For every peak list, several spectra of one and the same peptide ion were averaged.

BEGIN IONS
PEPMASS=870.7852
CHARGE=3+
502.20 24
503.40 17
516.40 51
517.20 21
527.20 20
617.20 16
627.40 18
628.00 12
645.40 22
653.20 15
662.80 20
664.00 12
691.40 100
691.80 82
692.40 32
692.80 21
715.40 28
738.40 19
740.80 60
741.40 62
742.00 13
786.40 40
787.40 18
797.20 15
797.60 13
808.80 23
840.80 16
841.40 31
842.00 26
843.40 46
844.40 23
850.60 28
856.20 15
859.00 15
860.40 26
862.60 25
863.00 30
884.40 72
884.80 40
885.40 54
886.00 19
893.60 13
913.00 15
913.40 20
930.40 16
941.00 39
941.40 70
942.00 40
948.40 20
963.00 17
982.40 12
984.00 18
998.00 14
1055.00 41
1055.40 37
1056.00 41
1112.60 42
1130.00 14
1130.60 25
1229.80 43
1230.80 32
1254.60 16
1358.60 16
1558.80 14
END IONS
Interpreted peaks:
502.20	b4
516.40	y6
617.20	b5
627.40	y14++ or y7-NH3
662.80	y15++
691.40	y16++
715.40	y8
740.80	y17++
786.40	y9
787.40	y9 iso1
797.60	y18++
841.40	y19++
843.40	b7
844.40	b7 iso1
884.40	y20++
913.00	b18++
930.40	b8
941.40	y21++
948.40	b19++
984.00	b20++
998.00	y22++
1055.00	y23++
1112.60	b10-H2O
1130.60	b10
1229.80	b11
1230.80	b11 iso1
Assignment: Q[Gln->pyro-Glu]QYVDLISSLVGAEAPAVAAQPTGGGK, 99%
Modified residues: cyclisation to pyroglutamate on Q1 | Formula: C115H184N30O39 | Calculated monoisotopic mass: 2609.3337 Da | Explained intensity: 48% | Cleavages seen: 13 of 26 | Order taken from the database: Q1-V4, A13-V18, P22-K27

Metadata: The sample was prepared from Danio rerio. Method used for fragmentation: CID. Fragment m/z values are accurate only to about 0.5.